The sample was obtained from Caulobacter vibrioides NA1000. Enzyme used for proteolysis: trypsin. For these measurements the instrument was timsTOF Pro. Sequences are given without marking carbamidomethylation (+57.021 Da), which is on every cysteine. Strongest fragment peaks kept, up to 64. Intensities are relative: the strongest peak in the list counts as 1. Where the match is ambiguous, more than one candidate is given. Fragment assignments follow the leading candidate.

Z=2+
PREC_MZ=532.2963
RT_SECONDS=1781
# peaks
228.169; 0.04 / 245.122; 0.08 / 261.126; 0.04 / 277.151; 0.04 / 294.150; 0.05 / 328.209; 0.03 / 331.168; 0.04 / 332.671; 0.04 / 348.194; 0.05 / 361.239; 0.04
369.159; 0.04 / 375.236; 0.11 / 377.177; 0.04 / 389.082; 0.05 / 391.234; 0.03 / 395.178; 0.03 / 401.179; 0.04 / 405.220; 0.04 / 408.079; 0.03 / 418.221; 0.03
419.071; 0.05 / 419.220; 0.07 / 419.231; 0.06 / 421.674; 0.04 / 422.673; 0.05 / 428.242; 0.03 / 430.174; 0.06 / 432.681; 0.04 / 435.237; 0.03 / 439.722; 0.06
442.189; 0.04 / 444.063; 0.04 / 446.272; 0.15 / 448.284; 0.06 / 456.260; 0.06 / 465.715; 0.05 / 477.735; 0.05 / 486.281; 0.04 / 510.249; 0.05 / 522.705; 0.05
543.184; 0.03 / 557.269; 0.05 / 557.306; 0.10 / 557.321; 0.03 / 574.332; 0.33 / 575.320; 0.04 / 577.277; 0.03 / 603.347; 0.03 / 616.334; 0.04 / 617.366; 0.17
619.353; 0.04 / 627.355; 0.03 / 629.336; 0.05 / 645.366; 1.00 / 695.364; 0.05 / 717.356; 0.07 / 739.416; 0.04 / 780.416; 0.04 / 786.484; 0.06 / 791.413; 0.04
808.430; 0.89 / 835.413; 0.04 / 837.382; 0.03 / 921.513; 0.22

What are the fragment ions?
y3 = 375.236, y4 = 446.272, y5 = 574.332, y6 = 645.366, y7 = 808.430, y8 = 921.513, b4 = 419.231, y2-NH3 = 245.122, y5-NH3 = 557.306, y6-H2O = 627.355, a3 = 228.169, a4 = 391.234, internal ALY = 348.194

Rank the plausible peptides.
AALYAQALSR
Assignment confidence: 99%

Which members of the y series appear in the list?
y3, y4, y5, y6, y7 and y8.